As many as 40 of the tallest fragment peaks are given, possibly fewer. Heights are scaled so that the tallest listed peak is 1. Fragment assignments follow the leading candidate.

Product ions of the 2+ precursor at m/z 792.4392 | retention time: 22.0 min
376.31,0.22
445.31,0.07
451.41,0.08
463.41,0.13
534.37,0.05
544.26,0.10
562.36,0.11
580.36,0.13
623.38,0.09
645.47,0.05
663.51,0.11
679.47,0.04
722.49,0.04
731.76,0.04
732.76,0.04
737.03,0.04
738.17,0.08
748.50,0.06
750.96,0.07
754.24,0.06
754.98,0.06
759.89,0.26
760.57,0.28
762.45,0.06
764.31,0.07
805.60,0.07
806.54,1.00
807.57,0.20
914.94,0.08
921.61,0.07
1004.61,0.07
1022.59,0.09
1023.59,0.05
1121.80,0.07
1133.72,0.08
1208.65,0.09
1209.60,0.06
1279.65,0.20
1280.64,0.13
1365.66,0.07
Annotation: b1 (376.31), b2-H2O (445.31), y1 (451.41), b2 (463.41), a3 (534.37), b3 (562.36), y2 (580.36), b4-H2O (645.47), b4 (663.51), b5-H2O (760.57), y4 (806.54), y4 isotope (807.57), y5 (921.61), y6 (1022.59), y6 isotope (1023.59), y7 (1121.80), b8 (1133.72), y8 (1208.65), y8 isotope (1209.60)
Candidate sequences:
  [iTRAQ8plex]-ASVTDPEEK[iTRAQ8plex] - 99%
Chemical formula: C54[13C]14H114N16[15N]2O24
Monoisotopic mass: 1582.8664 Da
Precursor error: -1.6 ppm
Matched intensity: 63%
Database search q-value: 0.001
Source protein: Sister chromatid cohesion protein PDS5 homolog B (Pds5b, Q6TRW4)
Order taken from the database: P6-E7

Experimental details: The sample was obtained from Rattus rattus. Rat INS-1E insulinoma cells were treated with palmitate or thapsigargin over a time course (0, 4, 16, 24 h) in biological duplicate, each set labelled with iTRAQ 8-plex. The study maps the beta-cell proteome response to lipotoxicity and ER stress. Conditions of this sample: material: INS-1E insulinoma cells; strain: INS-1E. Proteolysis: trypsin. Setup: LTQ Orbitrap Velos, CID. The fragment scans are low resolution (about ±0.5 m/z).